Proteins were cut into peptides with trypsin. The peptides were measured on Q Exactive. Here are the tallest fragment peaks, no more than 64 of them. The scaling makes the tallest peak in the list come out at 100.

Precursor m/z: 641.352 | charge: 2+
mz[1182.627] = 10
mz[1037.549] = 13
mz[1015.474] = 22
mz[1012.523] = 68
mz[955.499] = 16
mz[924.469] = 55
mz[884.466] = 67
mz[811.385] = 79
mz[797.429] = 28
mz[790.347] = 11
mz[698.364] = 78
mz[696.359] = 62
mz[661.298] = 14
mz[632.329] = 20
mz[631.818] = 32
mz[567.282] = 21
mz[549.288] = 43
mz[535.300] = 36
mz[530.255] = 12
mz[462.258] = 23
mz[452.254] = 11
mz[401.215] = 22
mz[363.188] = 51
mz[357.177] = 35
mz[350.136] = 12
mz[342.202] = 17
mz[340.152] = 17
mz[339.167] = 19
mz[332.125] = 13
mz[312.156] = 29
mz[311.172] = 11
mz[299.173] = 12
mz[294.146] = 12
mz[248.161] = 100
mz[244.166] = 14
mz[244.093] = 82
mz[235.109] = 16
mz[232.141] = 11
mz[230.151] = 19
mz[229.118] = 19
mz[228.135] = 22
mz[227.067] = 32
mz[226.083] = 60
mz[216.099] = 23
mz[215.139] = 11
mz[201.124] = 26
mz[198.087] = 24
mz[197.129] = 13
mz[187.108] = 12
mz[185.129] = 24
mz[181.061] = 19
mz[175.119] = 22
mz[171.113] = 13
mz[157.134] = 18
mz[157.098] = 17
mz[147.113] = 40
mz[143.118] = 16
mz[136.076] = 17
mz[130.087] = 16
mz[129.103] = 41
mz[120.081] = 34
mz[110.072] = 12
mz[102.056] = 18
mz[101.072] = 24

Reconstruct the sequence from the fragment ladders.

The uncharged mass of the precursor at m/z 641.352 (2+) is 1280.689 Da.

y series, C-terminal residue first, counted from water plus a proton (19.018):
y1 175.119: +156.101 = R
y2 232.141: +57.022 = G
y 535.300: +303.159 = a gap consistent with F + R
y 698.364: +163.064 = Y
y 797.429: +99.065 = V
y 884.466: +87.037 = S
y 955.499: +71.033 = A
y 1012.523: +57.024 = G
y 1182.627: +170.104 = a gap consistent with A + V, or G + L/I
Last y ion to whole peptide (MH+): 99.07 = V

That gives V{170.104}GASVY{303.159}GR; these steps do not settle the rest.

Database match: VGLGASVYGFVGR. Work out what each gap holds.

170.104 = GL (calculated 170.106)
303.159 = GFV (calculated 303.158)
The whole peptide comes to 1280.688 Da, against 1280.689 measured.

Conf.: 99%
What each peak is: y6 (698.364), y10 (1012.523), y8 (884.466), a2 (129.103), y5 (535.300), immonium F (120.081), y7 (797.429), int(GAS-H2O) (198.087), int(GAS) (216.099), int(GLG) (228.135), y1 (175.119), immonium Y (136.076), b2 (157.098), y9 (955.499), int(GLGA) (299.173), y2 (232.141), y12 (1182.627)
Likely co-fragmented peptide: QDILDFSVDTK, 2+, precursor 640.82. Ions: y1 (147.113), b2 (244.093), y2 (248.161), b3 (357.177), y3 (363.188), y4 (462.258), y5 (549.288), y6 (696.359), y7 (811.385), y8 (924.469), y9 (1037.549)